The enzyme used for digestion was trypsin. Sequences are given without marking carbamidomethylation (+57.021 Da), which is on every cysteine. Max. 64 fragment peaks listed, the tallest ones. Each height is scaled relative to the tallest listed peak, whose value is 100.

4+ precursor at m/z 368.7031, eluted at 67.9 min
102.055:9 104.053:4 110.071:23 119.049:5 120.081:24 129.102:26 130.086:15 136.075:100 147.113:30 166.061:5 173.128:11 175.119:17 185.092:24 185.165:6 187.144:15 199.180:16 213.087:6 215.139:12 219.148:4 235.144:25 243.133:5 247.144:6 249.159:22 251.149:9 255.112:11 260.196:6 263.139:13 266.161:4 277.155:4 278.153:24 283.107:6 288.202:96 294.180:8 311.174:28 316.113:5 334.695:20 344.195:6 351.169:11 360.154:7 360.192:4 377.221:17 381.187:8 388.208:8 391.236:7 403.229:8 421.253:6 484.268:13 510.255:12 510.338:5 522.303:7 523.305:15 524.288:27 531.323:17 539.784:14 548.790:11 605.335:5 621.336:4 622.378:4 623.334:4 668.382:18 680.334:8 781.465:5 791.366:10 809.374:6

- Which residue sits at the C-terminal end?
  Arginine, symbol R.

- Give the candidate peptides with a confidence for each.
  - VYLEGEIHKDIR	near certain

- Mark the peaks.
  y1 175.119; y2 288.202; y3 403.229; y4 531.323; y5 668.382; y5(2+) 334.695; y6 781.465; y6(2+) 391.236; y8(2+) 484.268; y9(2+) 548.790; y10(2+) 605.335; b2 263.139; y9-H2O(2+) 539.784; a2 235.144; int(LE-CO) 215.139; int(LE) 243.133; int(YL-CO) 249.159; int(IH) 251.149; int(HK) 266.161; int(YL) 277.155; int(EGE) 316.113; int(HKD) 381.187; immonium E 102.055; immonium H 110.071; immonium Y 136.075